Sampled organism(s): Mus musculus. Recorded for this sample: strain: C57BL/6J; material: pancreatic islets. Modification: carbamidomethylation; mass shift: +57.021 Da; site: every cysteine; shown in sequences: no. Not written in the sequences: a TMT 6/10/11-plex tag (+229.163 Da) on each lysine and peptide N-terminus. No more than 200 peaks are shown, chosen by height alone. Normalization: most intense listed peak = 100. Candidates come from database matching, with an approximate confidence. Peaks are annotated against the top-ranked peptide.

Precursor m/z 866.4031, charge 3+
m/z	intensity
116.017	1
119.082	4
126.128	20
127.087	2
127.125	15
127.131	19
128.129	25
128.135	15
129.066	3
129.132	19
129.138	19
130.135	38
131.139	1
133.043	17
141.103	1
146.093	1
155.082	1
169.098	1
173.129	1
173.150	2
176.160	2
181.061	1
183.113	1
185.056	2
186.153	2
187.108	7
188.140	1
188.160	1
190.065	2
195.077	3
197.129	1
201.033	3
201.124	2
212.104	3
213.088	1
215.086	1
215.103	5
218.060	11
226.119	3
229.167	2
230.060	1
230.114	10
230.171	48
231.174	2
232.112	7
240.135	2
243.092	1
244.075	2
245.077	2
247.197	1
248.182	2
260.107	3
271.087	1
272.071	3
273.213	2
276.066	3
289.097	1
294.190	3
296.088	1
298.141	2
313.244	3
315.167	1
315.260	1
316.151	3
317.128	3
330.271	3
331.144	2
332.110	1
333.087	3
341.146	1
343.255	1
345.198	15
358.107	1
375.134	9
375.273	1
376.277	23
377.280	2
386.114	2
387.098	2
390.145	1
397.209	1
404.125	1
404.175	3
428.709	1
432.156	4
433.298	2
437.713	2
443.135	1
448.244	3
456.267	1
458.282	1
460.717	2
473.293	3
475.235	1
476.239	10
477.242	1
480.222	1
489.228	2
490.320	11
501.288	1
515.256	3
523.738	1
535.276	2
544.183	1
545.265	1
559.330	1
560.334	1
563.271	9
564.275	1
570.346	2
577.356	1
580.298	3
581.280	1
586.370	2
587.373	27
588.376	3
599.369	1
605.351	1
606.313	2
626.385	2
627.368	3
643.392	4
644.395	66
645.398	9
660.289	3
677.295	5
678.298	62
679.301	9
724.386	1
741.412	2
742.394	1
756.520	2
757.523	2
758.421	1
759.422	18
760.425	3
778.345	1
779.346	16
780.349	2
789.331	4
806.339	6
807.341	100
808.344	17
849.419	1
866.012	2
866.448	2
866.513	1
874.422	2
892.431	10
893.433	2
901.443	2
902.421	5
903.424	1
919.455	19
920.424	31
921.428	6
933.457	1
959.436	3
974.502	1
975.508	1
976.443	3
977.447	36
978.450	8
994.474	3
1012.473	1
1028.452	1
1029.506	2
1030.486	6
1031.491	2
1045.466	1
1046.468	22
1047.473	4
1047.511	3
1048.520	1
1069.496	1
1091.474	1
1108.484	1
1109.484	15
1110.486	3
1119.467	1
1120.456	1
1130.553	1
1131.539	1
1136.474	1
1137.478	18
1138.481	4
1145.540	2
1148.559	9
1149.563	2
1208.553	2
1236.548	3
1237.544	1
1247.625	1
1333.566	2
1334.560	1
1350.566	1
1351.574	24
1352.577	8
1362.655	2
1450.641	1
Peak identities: 126.13 tag reporter, 127.09 internal GP-CO, 127.13 tag reporter, 127.13 tag reporter, 128.13 tag reporter, 128.14 tag reporter, 129.13 tag reporter, 129.14 tag reporter, 130.14 tag reporter, 131.14 tag reporter, 133.04 C(cam) immonium, 155.08 internal GP, 173.13 internal VT-CO, 183.11 internal VT-H2O, 190.07 internal GC-CO, 201.12 internal VT, 212.10 internal PN, 218.06 internal GC, 230.11 internal TQ, 230.17 whole tag, 231.17 whole tag isotope, 232.11 internal CV-CO, 245.08 internal DE, 260.11 internal CV, 276.07 internal CD, 289.10 internal QC, 294.19 y3++, 315.17 internal NVT, 317.13 internal GCV, 331.14 internal LGC, 332.11 internal SDE, 333.09 internal CDG, 345.20 b1, 376.28 y1, 377.28 y1 isotope, 390.15 internal TQC, 404.13 internal QCD, 448.24 a2, 473.29 y2-NH3, 476.24 b2, 477.24 b2 isotope, 490.32 y2, 515.26 y7-H2O++, 535.28 a3, 545.27 b3-H2O, 563.27 b3, 564.28 b3 isotope, 570.35 y3-NH3, 587.37 y3, 588.38 y3 isotope, 626.39 y4-H2O, 627.37 y4-NH3, 644.40 y4, 645.40 y4 isotope, 660.29 b4-H2O, 678.30 b4, 679.30 b4 isotope, 741.41 y5-H2O, 742.39 y5-NH3, 759.42 y5, 760.43 y5 isotope, 779.35 a5, 780.35 a5 isotope, 789.33 b5-H2O, 807.34 b5, 808.34 b5 isotope, 892.43 a6, 893.43 a6 isotope, 901.44 y6-H2O, 902.42 b6-H2O, 903.42 b6-H2O isotope, 919.46 y6, 920.42 b6, 921.43 b6 isotope, 959.44 b7-H2O, 977.45 b7, 978.45 b7 isotope, 1029.51 y7-H2O, 1030.49 y7-NH3, 1031.49 y7-NH3 isotope, 1047.51 y7, 1048.52 y7 isotope, 1109.48 a8, 1110.49 a8 isotope, 1119.47 b8-H2O, 1120.46 b8-H2O isotope, 1130.55 y8-H2O, 1131.54 y8-NH3, 1137.48 b8, 1138.48 b8 isotope, 1148.56 y8, 1149.56 y8 isotope, 1208.55 a9, 1236.55 b9, 1237.54 b9 isotope, 1247.63 y9, 1333.57 b10-NH3, 1334.56 b10-NH3 isotope
Peptide: DMSDELGCVNVTQCDGPNK (confidence 90%)
Calculated monoisotopic mass: 2596.1973 Da | Explained intensity: 79% | Backbone bonds with an ion: 18 of 18 | From protein: Low-density lipoprotein receptor (Ldlr, P35951) | Species: Mus musculus